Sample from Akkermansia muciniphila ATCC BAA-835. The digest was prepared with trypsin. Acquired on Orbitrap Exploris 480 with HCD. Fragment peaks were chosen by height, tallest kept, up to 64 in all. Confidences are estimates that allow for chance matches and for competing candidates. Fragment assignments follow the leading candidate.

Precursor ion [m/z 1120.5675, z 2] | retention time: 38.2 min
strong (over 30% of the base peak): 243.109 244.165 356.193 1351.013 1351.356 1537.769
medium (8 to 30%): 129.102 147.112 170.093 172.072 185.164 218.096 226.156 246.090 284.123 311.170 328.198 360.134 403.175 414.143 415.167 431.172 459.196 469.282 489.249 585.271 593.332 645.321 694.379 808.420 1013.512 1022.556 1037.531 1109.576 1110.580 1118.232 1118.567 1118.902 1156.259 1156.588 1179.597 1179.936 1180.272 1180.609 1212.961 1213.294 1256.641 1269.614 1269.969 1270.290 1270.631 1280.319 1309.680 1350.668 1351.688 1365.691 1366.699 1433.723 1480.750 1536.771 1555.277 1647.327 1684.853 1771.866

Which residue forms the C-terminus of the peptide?
K, lysine.

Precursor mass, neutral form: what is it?
Taking the proton mass 1.00728 off the m/z and then multiplying by 2 gives 2239.120 Da.

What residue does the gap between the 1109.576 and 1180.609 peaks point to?
The residue mass of alanine (A) is 71.037, which matches the gap of 71.033.

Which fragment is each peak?
| m/z | ion |
|---|---|
| 147.11 | y1 |
| 593.33 | y5 |
| 694.38 | y6 |
| 808.42 | y7 |
| 1022.56 | y9 |
| 1109.58 | y10 |
| 1180.61 | y11 |
| 1365.69 | y14 |
| 1480.75 | y15 |
| 1537.77 | y16 |
| 1771.87 | y18 |
| 172.07 | b2 |
| 243.11 | b3 |
| 356.19 | b4 |
| 469.28 | b5 |
| 129.10 | y1-H2O |
| 328.20 | a4 |
| 1110.58 | y10 isotope |

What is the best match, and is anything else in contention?
GNAILSFGN[Deamidated]GGAASTLNTGEFIK
Certainty: 0.85
Alternative assignments: another sequence or form, probability 0.15

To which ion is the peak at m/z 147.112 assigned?
The peak at m/z 147.112 is y1: the last residue (K), charge 1+.

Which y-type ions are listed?
y1, y5, y6, y7, y9, y10, y11, y14, y15, y16 and y18.

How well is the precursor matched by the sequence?
That is an error of +3.7 ppm, since the calculated m/z is 1120.5633.